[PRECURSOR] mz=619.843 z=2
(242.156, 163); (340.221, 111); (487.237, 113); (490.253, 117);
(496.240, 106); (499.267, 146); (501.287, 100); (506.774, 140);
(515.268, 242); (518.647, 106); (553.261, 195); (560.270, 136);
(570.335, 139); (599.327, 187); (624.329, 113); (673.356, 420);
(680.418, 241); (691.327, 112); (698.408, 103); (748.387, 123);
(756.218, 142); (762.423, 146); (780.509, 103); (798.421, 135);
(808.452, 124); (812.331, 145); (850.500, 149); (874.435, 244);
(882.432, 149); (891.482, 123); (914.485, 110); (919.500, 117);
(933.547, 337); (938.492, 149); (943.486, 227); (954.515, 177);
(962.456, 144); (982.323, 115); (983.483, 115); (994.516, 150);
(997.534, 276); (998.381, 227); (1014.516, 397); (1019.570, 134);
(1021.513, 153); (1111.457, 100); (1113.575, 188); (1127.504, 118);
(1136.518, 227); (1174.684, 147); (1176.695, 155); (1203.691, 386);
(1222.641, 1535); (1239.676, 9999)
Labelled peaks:
496.24,y4
499.27,y8++
624.33,y5
850.50,y7
997.53,y8
Best match: LQM(+15.99)ILKDYAK (confidence 0.90)
Elemental formula: C56H95N13O16S
Matched intensity: 4%
Protein's organism: Homo sapiens
Neutral mass: 1237.671 Da

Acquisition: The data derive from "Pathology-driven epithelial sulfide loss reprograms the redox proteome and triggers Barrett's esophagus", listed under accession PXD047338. Organism(s): Homo sapiens. The study examines protein persulfidation and total proteome changes in esophageal epithelium across healthy squamous, reflux-exposed (GERD) and metaplastic (Barrett's esophagus) tissue from patients. Experimental models altering hydrogen sulfide levels are also used. Conditions of this sample: material: esophageal biopsy. Peptides were produced with trypsin as the protease. The experiment used timsTOF Pro 2 as its mass spectrometer.